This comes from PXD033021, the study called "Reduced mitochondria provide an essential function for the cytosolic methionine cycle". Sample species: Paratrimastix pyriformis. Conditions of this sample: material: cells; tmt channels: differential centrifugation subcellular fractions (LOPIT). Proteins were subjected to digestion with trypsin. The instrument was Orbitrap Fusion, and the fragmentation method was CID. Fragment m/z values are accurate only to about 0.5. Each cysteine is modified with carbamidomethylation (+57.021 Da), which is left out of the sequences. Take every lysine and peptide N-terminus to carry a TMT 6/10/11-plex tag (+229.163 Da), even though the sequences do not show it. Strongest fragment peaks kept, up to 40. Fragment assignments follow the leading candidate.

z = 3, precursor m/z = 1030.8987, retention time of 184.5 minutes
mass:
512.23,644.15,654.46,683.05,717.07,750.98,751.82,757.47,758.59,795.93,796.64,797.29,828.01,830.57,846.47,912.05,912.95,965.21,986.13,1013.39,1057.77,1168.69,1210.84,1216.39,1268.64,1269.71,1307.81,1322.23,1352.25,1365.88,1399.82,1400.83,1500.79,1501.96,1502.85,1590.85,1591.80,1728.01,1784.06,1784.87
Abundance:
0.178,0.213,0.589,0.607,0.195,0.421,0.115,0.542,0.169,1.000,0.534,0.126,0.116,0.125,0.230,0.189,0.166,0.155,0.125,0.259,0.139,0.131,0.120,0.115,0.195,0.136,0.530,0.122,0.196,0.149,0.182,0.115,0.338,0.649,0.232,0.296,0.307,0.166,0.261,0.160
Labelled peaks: 830.57 (y7) | 1210.84 (y11) | 1307.81 (y12) | 654.46 (y12²⁺) | 683.05 (y13²⁺) | 1590.85 (y15) | 795.93 (y15²⁺) | 846.47 (y16²⁺) | 912.05 (y17²⁺) | 1365.88 (y26²⁺) | 644.15 (b4) | 757.47 (b5) | 1268.64 (b10) | 1399.82 (b11) | 1500.79 (b12) | 750.98 (b12²⁺) | 1784.06 (b15) | 758.59 (b5 13C) | 1269.71 (b10 13C) | 1400.83 (b11 13C) | 1591.80 (y15 13C) | 1784.87 (b15 13C)
Candidates: {"MLGLLPADLDMTPEGPPSPVLTNLLTR": 0.90}
Modified residues: only the fixed ones | Formula: C135[13C]4H233N32[15N]O41S2 | Matched intensity: 65% | Backbone bonds with an ion: 10 of 26 | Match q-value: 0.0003 | Precursor neutral mass: 3089.674 Da | Residues whose order the peaks leave open: L2-L4, P6-D10, P13-E14, P17-V20, L21-R27